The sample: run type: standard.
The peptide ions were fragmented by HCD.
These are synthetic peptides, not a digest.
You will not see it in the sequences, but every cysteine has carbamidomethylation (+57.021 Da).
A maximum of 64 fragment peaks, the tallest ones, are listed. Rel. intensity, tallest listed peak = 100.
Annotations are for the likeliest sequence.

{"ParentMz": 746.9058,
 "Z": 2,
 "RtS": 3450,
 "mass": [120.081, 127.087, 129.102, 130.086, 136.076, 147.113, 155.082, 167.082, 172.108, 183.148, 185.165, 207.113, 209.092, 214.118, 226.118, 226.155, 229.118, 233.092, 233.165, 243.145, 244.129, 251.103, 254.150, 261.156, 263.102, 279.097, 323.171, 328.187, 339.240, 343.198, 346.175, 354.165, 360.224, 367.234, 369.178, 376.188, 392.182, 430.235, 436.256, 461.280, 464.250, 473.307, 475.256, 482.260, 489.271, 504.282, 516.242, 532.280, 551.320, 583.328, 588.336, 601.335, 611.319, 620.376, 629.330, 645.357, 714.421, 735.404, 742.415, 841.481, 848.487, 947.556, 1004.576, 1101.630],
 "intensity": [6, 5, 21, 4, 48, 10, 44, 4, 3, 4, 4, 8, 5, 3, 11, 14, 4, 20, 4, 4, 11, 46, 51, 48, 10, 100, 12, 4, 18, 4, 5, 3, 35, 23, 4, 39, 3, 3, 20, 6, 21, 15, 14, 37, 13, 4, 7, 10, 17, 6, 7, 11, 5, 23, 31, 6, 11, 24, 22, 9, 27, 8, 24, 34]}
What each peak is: 147.113 (y1); 261.156 (y2); 360.224 (y3); 473.307 (y4); 620.376 (y5); 735.404 (y6); 848.487 (y7); 947.556 (y8); 1004.576 (y9); 1101.630 (y10); 551.320 (y10++); 279.097 (b2); 392.182 (b3); 129.102 (y1-H2O); 130.086 (y1-NH3); 243.145 (y2-H2O); 244.129 (y2-NH3); 343.198 (y3-NH3); 251.103 (a2); 127.087 (int. PG-CO); 155.082 (int. PG); 214.118 (int. VN); 229.118 (int. DL); 254.150 (int. PGV); 263.102 (int. DF); 328.187 (int. VID); 367.234 (int. LPGV); 376.188 (int. IDF); 475.256 (int. VIDF); 482.260 (int. PGVID); 489.271 (int. IDFI); 629.330 (int. PGVIDF); 120.081 (F immonium); 136.076 (Y immonium)
Possible peptides:
1. YDLPGVIDFIVNK 99%
Chemical formula: C71H109N15O20 | Monoisotopic mass: 1491.7973 Da | Precursor error: -0.2 ppm | Bonds covered: 11 of 12